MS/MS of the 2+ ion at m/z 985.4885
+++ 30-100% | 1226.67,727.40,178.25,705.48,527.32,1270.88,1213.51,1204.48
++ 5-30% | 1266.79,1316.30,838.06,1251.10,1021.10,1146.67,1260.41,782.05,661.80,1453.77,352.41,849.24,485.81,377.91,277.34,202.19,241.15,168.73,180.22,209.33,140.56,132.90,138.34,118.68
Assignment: DTNGENIAESLVAEGLATR(+10.01) [low]
Precursor neutral mass: 1968.962 Da
Assignments:
1226.67	y12
727.40	y7
527.32	y5
1453.77	y14

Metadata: The material is from Homo sapiens. Proteolysis: trypsin. MS instrument: Orbitrap Fusion Lumos. The software merged each recognised isotope cluster into one peak at charge 1.